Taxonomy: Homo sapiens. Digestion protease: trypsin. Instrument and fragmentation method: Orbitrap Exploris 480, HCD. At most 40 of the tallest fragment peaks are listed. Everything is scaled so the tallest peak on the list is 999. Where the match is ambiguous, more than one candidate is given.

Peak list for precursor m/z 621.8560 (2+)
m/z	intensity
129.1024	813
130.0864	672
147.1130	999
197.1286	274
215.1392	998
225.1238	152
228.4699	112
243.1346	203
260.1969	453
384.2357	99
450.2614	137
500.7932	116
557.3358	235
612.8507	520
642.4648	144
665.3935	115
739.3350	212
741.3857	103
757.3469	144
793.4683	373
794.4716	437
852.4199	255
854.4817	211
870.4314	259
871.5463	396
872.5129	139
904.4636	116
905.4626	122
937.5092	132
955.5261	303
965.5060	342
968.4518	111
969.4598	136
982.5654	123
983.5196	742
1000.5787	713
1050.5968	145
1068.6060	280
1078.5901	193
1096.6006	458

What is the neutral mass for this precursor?
By the relation M = (m/z − 1.00728) × 2, M is 1241.697 Da.

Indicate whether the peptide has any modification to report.
No, none to report.

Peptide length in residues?
10 residues.

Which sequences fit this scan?
ELENDRLLLK, 99%

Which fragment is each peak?
y1 +K at 147.1130, y2 +L at 260.1969, y5 +RLL at 642.4648, y8 +END at 1000.5787, y8++ at 500.7932, y9++ +L at 557.3358, b2 +EL at 243.1346, b6 at 757.3469, b7 +L at 870.4314, b8 +L at 983.5196, b9 +L at 1096.6006, y1-H2O at 129.1024, y1-NH3 at 130.0864, y8-H2O at 982.5654, b2-H2O at 225.1238, b6-H2O at 739.3350, b7-H2O at 852.4199, b8-H2O at 965.5060, b9-H2O at 1078.5901, a2 at 215.1392, a8 at 955.5261, a9 at 1068.6060, precursor-H2O++ at 612.8507

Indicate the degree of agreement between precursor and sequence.
The expected m/z is 621.8563, making the error -0.4 ppm.

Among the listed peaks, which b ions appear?
b2, b6, b7, b8 and b9.